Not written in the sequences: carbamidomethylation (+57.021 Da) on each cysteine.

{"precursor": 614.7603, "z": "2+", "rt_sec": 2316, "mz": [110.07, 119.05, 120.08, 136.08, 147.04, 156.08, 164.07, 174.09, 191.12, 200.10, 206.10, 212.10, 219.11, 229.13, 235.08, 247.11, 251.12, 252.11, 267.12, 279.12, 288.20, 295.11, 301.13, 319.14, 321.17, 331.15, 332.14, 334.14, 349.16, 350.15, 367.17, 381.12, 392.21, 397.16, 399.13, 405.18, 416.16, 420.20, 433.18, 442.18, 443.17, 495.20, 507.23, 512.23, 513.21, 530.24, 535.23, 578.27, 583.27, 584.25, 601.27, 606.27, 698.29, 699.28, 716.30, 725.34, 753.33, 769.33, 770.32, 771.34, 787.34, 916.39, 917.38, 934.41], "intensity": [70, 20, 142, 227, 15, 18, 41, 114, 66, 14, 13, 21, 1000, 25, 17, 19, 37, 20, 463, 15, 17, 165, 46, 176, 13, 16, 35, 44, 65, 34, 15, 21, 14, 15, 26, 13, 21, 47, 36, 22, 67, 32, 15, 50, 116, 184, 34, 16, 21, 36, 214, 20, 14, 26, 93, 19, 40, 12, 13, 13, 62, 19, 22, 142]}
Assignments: 319.14 y2 +HY, 433.18 y3 +N, 530.24 y4 +P, 601.27 y5 +A, 716.30 y6 +D, 787.34 y7 +A, 934.41 y8 +F, 295.11 b2 +YM, 442.18 b3 +F, 699.28 b6 +ADA, 164.07 y1-H2O, 301.13 y2-H2O, 416.16 y3-NH3, 512.23 y4-H2O, 584.25 y5-NH3, 698.29 y6-H2O, 769.33 y7-H2O, 770.32 y7-NH3, 916.39 y8-H2O, 917.38 y8-NH3, 267.12 a2, 191.12 int. FA-CO, 212.10 int. PN, 219.11 int. FA, 251.12 int. MF-CO, 252.11 int. NH, 279.12 int. MF, 334.14 int. FAD, 349.16 int. PNH, 405.18 int. FADA, 420.20 int. APNH, 110.07 H immonium, 120.08 F immonium, 136.08 Y immonium
Match: YMFADAPNHY
How sure: 99%
Also possible: n/a
Modifications: none; Formula: C57H73N13O16S; Share of listed intensity explained: 81%; Bonds covered: 7 of 9; Protein's organism: Homo sapiens

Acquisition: Organism: Homo sapiens. Acquired with HCD fragmentation.